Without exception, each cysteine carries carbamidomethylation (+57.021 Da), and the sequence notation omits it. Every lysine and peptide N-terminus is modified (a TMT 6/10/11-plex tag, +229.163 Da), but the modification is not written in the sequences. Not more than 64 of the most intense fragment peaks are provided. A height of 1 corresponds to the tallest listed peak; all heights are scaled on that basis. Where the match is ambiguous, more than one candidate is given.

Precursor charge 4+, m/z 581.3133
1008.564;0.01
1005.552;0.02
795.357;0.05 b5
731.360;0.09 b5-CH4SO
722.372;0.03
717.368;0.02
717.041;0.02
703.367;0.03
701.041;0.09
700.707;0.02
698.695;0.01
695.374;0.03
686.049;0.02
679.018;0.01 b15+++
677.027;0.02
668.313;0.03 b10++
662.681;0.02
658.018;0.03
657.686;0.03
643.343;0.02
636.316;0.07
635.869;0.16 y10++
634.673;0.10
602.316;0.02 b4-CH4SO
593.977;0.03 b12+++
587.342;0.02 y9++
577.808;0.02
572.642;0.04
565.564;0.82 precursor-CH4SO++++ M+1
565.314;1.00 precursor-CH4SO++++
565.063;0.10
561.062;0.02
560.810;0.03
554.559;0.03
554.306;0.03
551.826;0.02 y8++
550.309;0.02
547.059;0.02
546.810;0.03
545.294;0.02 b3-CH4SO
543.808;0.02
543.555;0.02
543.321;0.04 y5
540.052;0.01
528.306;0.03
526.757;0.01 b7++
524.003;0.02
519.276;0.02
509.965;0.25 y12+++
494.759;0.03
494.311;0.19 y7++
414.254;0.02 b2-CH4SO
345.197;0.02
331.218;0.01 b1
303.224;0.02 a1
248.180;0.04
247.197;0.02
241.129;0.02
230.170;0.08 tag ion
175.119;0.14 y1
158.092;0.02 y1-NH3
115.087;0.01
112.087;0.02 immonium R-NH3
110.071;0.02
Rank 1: TM(ox)MGETRPADSKPGTIR
Match probability: 50%
Lower-ranked matches: TMM(ox)GETRPADSKPGTIR 45%
Same sequence; the site is what is uncertain.
Protein: Nucleoside diphosphate kinase (E7CHR6)
Measured neutral mass: 2321.224 Da

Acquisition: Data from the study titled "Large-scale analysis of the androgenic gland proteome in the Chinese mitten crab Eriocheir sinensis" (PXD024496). Sample species: Eriocheir sinensis. Conditions of this sample: material: androgenic gland. Protein digestion was performed with trypsin. The peptide ions were fragmented by HCD; the mass spectrometer was Q Exactive HF.